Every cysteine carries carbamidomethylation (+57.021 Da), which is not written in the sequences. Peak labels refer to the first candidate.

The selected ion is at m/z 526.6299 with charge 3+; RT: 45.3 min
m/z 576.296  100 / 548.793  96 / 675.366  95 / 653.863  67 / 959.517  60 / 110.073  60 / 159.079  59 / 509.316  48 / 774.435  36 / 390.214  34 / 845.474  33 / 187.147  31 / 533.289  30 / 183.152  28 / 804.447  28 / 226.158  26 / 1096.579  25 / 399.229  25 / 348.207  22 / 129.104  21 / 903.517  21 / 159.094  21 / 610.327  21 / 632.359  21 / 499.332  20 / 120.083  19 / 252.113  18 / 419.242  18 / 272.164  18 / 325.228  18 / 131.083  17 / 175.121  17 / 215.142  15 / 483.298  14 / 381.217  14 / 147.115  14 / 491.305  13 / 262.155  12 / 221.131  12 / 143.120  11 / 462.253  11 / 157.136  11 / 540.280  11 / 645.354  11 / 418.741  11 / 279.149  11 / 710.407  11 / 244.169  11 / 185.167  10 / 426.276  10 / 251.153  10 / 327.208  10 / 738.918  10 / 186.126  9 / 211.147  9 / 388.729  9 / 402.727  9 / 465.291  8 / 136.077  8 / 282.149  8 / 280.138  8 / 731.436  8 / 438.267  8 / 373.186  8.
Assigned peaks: 175.121: y1 +R | 262.155: y2 +S | 390.214: y3 +Q | 576.296: y4 +W | 675.366: y5 +V | 774.435: y6 +V | 845.474: y7 +A | 959.517: y8 +N | 1096.579: y9 +H | 548.793: y9²⁺ | 653.863: y11²⁺ +PI | 710.407: y12²⁺ +L | 738.918: y13²⁺ +G | 159.079: b2 +TG | 272.164: b3 +L | 804.447: b8 | 402.727: b8²⁺ | 903.517: b9 +V | 373.186: y3-NH3 | 280.138: y4-NH3²⁺ | 540.280: y9-NH3²⁺ | 645.354: y11-NH3²⁺ | 131.083: a2 | 244.169: a3 | 183.152: internal-LP-CO | 211.147: internal-LP | 251.153: internal-IH | 252.113: internal-HN | 348.207: internal-PIH | 462.253: internal-PIHN | 533.289: internal-PIHNA | 632.359: internal-PIHNAV | 110.073: immonium H | 159.094: immonium W
ID: TGLPIHNAVVWQSR, 99%
Chemical formula: C71H112N22O19
Cleavages seen: 12 of 13
Observed mass: 1576.868 Da
Order taken from the database: P4-I5

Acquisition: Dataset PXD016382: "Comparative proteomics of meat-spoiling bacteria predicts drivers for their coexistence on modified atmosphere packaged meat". Sample conditions: material: bacterial cells; medium: meat simulation medium; time: exponential growth phase. Cleavage enzyme: trypsin. How were the spectra acquired? On Q Exactive HF-X, using HCD.